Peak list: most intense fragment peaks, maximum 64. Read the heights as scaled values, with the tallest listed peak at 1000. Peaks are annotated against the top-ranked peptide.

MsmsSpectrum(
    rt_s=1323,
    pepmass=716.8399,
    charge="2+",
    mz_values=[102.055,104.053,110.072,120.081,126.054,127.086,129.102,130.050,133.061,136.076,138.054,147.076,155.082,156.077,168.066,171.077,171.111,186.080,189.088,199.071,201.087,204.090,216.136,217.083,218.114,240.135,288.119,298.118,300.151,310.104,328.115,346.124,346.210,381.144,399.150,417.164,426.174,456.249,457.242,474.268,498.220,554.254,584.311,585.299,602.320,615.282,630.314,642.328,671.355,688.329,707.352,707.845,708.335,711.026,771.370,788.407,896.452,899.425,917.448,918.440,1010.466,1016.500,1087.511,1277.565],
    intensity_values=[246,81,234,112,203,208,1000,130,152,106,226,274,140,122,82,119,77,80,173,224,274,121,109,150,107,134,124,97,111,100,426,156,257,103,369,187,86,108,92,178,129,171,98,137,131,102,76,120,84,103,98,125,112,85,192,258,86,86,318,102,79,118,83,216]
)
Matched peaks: y1 at 147.076, y2 at 218.114, y3 at 346.210, y4 at 474.268, y5 at 602.320, y6 at 788.407, y7 at 917.448, y8 at 1016.500, b2 at 217.083, b3 at 346.124, b4 at 417.164, y1-NH3 at 130.050, y2-NH3 at 201.087, y4-NH3 at 457.242, y5-NH3 at 585.299, y6-NH3 at 771.370, y7-H2O at 899.425, b2-H2O at 199.071, b3-H2O at 328.115, b4-H2O at 399.150, b5-H2O at 498.220, a1 at 102.055, a2 at 189.088, prec-H2O++ at 707.845, prec-NH3++ at 708.335, int AV at 171.111, int SEA at 288.119
Leading candidate: ESEAVEWQQKAQ [very high]
PTMs: none | Calculated mass: 1431.6630 Da | Error: +1.6 ppm | Explained intensity: 49% | Cleavages seen: 10 of 11 | Protein match: Moesin (MSN, P26038) | Residues: 439-450 | Stretches of unproven order: E1-S2

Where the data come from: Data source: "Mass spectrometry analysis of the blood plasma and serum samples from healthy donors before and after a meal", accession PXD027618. Sample species: Homo sapiens. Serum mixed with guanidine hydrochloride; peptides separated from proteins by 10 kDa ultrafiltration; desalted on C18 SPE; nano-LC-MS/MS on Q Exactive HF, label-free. Prep note: protease digestion skipped. The instrument was Q Exactive HF.